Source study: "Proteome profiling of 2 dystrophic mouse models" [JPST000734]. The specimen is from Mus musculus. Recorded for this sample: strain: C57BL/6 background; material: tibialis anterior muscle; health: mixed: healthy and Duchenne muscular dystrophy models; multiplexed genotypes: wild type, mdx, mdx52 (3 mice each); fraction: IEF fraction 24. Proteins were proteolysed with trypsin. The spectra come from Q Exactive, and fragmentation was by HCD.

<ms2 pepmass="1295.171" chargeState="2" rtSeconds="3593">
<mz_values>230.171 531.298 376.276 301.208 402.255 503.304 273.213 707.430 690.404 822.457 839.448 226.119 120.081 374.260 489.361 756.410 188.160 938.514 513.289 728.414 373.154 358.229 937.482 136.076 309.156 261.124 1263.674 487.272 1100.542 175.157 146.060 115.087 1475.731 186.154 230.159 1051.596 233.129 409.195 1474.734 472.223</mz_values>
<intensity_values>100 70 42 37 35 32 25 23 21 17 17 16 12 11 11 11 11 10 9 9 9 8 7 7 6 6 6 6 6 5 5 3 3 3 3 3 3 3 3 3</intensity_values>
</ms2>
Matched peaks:
* 376.276 = y(1) +K(+229.16)
* 489.361 = y(2) +L
* 707.430 = y(3) +W(+31.99)
* 822.457 = y(4) +D
* 937.482 = y(5) +D
* 1100.542 = y(6) +Y
* 1474.734 = y(9) +FNL
* 301.208 = b(1) +(+229.16)-A
* 402.255 = b(2) +T
* 531.298 = b(3) +E
* 756.410 = b(5) +PQ
* 690.404 = y(3)-NH3
* 513.289 = b(3)-H2O
* 839.448 = b(6)-CH4SO
* 938.514 = b(7)-CH4SO
* 1051.596 = b(8)-CH4SO
* 273.213 = a(1)
* 374.260 = a(2)
* 503.304 = a(3)
* 728.414 = a(5)
* 226.119 = internal PQ
* 373.154 = internal PQM(+15.99)
* 472.223 = internal PQM(+15.99)V
* 120.081 = imm. F
* 136.076 = imm. Y
* 230.171 = intact tag
* 1475.731 = y(9) M+1
Assignment: (+229.16)-ATEPQM(+15.99)VLFNLYDDW(+31.99)LK(+229.16) (strong, 90%)
PTMs: a TMT 6/10/11-plex tag on the N-terminus, oxidation on M6, dioxidation on W15 and a TMT 6/10/11-plex tag on K17
Chemical formula: C113[13C]8H183N23[15N]2O35S
Calculated mass: 2588.3238 Da
Backbone bonds with an ion: 11 of 16
From protein: Pre-mRNA-processing-splicing factor 8 (Prpf8, Q99PV0)
Position in protein: 1909-1925
Organism: Mus musculus
Observed mass: 2588.327 Da
Residues whose order the peaks leave open: P4-Q5, M6-L8, F9-L11